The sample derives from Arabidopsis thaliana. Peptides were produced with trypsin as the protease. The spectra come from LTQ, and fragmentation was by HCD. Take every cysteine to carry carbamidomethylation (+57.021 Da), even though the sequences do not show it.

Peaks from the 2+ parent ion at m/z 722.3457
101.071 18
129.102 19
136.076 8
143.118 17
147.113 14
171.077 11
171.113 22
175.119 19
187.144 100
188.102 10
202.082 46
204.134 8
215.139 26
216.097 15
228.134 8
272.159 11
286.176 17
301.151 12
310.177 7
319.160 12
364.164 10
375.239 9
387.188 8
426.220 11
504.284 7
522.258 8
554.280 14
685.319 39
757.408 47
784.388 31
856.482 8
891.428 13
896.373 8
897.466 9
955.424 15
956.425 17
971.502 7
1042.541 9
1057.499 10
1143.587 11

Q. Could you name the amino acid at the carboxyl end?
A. Arginine, i.e. R.

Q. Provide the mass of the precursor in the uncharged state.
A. From (m/z − 1.00728) × 2 we get 1442.677 Da.

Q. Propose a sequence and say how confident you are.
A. LGTDCLVMQNHR
Estimated confidence: 99%

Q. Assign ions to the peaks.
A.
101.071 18 Q immonium
129.102 19 unknown
136.076 8 unknown
143.118 17 a2
147.113 14 unknown
171.077 11 unknown
171.113 22 b2
175.119 19 y1
187.144 100 unknown
188.102 10 unknown
202.082 46 unknown
204.134 8 unknown
215.139 26 unknown
216.097 15 unknown
228.134 8 unknown
272.159 11 b3
286.176 17 unknown
301.151 12 unknown
310.177 7 unknown
319.160 12 unknown
364.164 10 unknown
375.239 9 unknown
387.188 8 b4
426.220 11 y3
504.284 7 unknown
522.258 8 unknown
554.280 14 y4
685.319 39 y5
757.408 47 unknown
784.388 31 y6
856.482 8 unknown
891.428 13 unknown
896.373 8 unknown
897.466 9 y7
955.424 15 unknown
956.425 17 unknown
971.502 7 unknown
1042.541 9 unknown
1057.499 10 y8
1143.587 11 unknown